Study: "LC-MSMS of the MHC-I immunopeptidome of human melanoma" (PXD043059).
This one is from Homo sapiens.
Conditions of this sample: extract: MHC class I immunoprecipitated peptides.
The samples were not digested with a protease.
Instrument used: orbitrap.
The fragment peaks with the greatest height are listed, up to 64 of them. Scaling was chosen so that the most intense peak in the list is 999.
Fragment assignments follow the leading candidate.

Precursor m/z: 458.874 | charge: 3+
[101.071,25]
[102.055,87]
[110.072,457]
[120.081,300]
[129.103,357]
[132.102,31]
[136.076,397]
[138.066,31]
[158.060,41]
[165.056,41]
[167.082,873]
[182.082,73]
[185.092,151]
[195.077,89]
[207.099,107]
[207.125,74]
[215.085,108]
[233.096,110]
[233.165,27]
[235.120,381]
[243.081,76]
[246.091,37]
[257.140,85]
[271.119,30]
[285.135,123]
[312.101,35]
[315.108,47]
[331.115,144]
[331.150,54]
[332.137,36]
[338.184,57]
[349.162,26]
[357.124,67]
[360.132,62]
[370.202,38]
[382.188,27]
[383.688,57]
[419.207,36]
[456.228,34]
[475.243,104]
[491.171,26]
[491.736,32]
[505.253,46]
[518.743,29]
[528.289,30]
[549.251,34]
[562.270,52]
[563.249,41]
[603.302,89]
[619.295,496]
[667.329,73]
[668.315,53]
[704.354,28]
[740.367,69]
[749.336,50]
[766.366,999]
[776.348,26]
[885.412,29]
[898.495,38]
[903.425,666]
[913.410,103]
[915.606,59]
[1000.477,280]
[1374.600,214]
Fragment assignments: 182.082 -> y1; 338.184 -> y2; 475.243 -> y3; 562.270 -> y4; 619.295 -> y5; 766.366 -> y6; 383.688 -> y6^2; 903.425 -> y7; 1000.477 -> y8; 749.336 -> y6-NH3; 885.412 -> y7-H2O; 491.736 -> y8-H2O^2; 549.251 -> y9-NH3^2; 243.081 -> b2-H2O; 357.124 -> b3-H2O; 102.055 -> a1; 233.096 -> a2; 1374.600 -> precursor; 207.125 -> PH-CO internal; 235.120 -> PH internal; 246.091 -> MN internal; 257.140 -> HF-CO internal; 285.135 -> HF internal; 349.162 -> NPH internal; 382.188 -> PHF internal; 110.072 -> imm H; 120.081 -> imm F; 136.076 -> imm Y
Peptide: EMNPHFGSHRY (secure)
Monoisotopic mass: 1373.5935 Da
Intensity explained: 63%
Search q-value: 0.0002
Protein match: ATP-dependent RNA helicase A (DHX9, Q08211)
Species: Homo sapiens
Residues the ladder does not order: E1-N3